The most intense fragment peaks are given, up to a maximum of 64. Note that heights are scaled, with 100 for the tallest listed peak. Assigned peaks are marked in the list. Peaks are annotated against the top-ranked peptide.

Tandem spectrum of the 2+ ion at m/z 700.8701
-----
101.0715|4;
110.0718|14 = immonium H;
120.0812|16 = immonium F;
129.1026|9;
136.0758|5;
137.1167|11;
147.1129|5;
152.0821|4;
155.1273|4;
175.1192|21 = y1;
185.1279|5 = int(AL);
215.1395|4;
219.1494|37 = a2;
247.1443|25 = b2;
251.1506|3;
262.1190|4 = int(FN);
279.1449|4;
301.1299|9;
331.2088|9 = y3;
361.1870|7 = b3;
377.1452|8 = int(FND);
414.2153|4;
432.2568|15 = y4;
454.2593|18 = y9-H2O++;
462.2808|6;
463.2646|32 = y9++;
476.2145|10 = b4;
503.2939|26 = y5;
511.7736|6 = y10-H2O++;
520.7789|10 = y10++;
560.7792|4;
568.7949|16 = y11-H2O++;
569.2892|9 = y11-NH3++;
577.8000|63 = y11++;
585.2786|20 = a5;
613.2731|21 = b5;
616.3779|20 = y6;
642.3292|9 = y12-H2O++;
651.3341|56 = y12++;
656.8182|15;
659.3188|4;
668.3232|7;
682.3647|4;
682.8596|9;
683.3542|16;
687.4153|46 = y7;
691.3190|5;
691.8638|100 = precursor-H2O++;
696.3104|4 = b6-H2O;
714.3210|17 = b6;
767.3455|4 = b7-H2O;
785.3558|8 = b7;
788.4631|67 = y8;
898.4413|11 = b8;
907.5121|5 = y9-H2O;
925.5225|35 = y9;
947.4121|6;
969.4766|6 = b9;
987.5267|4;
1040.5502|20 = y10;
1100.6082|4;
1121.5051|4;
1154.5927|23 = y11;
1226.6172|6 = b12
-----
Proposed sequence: VFNDHTALATGVR
ID confidence: 99%
Mods: none
Monoisotopic mass: 1399.7208 Da
Explained intensity: 84%
Protein: Pre-mRNA-processing factor 19 (Prp19, Q7KLW9)
Residues: 470-482
Neutral mass: 1399.726 Da

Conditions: Biological source: Drosophila melanogaster. The sample: strain: S2R+; material: cells; silac mix: Hakai knockdown (heavy) vs lacZ control knockdown (light), forward. The digest was prepared with trypsin. Instrument: Q Exactive Plus; fragmentation: HCD.